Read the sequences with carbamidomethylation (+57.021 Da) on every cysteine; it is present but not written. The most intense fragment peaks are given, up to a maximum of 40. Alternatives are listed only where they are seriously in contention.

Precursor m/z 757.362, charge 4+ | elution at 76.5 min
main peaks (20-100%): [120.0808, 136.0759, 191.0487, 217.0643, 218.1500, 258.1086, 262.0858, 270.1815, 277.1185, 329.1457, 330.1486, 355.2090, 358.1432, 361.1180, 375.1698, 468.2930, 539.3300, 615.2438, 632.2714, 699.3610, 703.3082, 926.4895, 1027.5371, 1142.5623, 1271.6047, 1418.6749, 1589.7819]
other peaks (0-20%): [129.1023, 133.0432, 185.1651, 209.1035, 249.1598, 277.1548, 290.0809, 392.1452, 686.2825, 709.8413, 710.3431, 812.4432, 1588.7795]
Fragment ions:
218.1500  y2
355.2090  y3
468.2930  y4
539.3300  y5
699.3610  y6
812.4432  y7
926.4895  y8
1027.5371  y9
1142.5623  y10
1271.6047  y11
1418.6749  y12
709.8413  y12++
1588.7795  y14
191.0487  b1
262.0858  b2
375.1698  b3
632.2714  b5
703.3082  b6
129.1023  y1-H2O
615.2438  b5-NH3
686.2825  b6-NH3
209.1035  int(HA)
249.1598  int(YL-CO)
258.1086  int(QE)
270.1815  int(LVG)
277.1185  int(FE)
277.1548  int(YL)
290.0809  int(CE)
329.1457  int(QEA)
361.1180  int(EAC)
392.1452  int(FED)
120.0808  imm(F)
133.0432  imm(C(cam))
136.0759  imm(Y)
710.3431  y12++ iso1
1589.7819  y14 iso1
Candidates:
1. (carb)-M(ox)ALQEACEAYLVGLFEDTNLCAIHAK, near certain
PTMs: carbamylation on the N-terminus and oxidation on M1 | Formula: C130H204N34O43S3 | Theoretical neutral mass: 3025.3984 Da | Share of listed intensity explained: 90% | Backbone bonds with an ion: 17 of 25 | Source protein: Histone H3.1 (H3C1, P68431) | Species: Homo sapiens | Neutral mass: 3025.419 Da

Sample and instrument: The material is from Homo sapiens. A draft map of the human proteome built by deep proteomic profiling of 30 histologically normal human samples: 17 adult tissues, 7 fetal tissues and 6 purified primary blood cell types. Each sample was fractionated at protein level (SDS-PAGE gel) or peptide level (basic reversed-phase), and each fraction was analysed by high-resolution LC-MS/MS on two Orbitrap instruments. Sample details: clinical group: histologically normal; time: adult; material: natural killer cells; extract: basic reversed-phase peptide fractionation; method: basic reversed-phase fractionation, LTQ Orbitrap Elite; fraction: 23. Peptides were fragmented with HCD.